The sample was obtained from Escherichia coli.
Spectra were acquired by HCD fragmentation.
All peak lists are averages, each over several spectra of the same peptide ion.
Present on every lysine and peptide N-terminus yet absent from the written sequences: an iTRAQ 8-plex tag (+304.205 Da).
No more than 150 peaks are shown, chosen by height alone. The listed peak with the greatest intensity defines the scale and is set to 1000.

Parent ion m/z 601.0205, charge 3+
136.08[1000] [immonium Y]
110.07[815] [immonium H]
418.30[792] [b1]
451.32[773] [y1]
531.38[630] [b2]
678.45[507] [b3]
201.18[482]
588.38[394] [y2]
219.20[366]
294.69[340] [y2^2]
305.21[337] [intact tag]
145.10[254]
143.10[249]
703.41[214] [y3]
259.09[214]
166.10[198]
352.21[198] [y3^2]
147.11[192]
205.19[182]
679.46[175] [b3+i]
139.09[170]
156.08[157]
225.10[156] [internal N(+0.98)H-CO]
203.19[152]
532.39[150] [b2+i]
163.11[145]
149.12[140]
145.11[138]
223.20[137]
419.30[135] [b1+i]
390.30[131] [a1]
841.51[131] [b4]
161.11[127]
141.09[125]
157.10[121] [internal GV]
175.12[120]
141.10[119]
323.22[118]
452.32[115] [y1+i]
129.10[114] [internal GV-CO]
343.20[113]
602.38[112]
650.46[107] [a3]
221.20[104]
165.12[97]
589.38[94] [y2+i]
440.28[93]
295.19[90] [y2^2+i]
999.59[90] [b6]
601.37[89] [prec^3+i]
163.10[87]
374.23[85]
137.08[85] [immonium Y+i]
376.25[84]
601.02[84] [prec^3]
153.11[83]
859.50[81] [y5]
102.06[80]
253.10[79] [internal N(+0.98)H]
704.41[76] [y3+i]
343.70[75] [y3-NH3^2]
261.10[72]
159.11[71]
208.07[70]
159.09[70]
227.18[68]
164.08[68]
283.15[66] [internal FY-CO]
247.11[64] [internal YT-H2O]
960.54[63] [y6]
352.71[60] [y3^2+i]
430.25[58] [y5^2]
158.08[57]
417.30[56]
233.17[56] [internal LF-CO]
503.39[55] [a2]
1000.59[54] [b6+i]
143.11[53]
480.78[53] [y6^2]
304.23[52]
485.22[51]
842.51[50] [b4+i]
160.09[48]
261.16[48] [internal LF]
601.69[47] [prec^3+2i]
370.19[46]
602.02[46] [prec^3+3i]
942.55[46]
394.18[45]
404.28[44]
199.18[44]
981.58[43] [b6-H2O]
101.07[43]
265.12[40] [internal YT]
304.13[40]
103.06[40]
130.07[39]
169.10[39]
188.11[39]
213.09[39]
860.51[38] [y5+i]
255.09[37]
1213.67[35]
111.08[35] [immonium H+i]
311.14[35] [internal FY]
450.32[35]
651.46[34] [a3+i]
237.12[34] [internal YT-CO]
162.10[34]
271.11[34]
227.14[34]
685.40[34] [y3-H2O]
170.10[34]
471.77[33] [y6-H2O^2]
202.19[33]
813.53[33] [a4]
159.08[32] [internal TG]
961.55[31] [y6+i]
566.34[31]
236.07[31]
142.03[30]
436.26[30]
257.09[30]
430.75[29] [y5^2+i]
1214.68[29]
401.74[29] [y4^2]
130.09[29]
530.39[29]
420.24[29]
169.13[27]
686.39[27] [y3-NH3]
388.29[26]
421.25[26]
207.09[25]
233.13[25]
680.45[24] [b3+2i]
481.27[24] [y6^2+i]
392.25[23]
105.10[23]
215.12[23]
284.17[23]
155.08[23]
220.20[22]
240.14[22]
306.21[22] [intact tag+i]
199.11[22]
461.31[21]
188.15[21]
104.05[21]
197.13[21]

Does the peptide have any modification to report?
Yes, namely deamidation on N8.

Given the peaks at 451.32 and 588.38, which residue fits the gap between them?
A residue mass of 137.06, that of histidine (H), matches the observed gap of 137.06.

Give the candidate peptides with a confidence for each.
ILFYTGVN(+0.98)HK (very strong, 99%)

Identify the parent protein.
Elongation factor G (fusA, P0A6M8), residues 30 to 39.